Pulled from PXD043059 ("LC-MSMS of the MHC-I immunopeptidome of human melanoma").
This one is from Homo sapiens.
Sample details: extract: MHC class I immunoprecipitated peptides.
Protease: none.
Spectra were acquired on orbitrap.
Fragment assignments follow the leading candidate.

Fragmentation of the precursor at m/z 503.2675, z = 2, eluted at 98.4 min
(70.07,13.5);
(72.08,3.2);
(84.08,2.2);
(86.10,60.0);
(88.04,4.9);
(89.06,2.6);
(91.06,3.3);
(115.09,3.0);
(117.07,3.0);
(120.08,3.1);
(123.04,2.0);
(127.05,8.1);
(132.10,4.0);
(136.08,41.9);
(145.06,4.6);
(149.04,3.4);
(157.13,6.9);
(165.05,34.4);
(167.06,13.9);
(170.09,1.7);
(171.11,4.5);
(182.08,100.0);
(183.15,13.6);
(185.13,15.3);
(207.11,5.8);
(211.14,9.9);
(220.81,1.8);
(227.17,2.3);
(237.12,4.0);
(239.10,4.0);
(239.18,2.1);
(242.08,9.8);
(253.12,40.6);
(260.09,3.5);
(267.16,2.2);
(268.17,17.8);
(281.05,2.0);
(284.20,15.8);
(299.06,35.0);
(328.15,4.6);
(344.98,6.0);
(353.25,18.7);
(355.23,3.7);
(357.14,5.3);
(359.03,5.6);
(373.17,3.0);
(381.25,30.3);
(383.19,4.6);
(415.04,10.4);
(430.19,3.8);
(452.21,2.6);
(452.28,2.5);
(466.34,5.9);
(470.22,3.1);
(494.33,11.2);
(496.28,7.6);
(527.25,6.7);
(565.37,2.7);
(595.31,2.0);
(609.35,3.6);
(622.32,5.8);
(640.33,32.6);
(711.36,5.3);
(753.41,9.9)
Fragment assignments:
| m/z | ion |
|---|---|
| 182.08 | y1 |
| 253.12 | y2 |
| 145.06 | b2 |
| 260.09 | b3 |
| 357.14 | b4 |
| 470.22 | b5 |
| 527.25 | b6 |
| 640.33 | b7 |
| 753.41 | b8 |
| 127.05 | b2-H2O |
| 242.08 | b3-H2O |
| 452.21 | b5-H2O |
| 622.32 | b7-H2O |
| 117.07 | a2 |
| 157.13 | internal IA-CO |
| 171.11 | internal LG |
| 183.15 | internal PL-CO |
| 185.13 | internal IA |
| 211.14 | internal PL |
| 227.17 | internal LI |
| 268.17 | internal PLG |
| 284.20 | internal LGL |
| 355.23 | internal GLIA |
| 381.25 | internal PLGL |
| 383.19 | internal DPLG |
| 494.33 | internal PLGLI |
| 565.37 | internal PLGLIA |
| 70.07 | Imm-P |
| 86.10 | Imm-L/I |
| 88.04 | Imm-D |
| 136.08 | Imm-Y |
Putative IDs: {"GSDPLGLIAY": 0.99}
Mods: none; Monoisotopic mass: 1004.5179 Da; Precursor mass error: +2.6 ppm; Intensity explained: 70%; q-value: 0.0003; Neutral mass: 1004.520 Da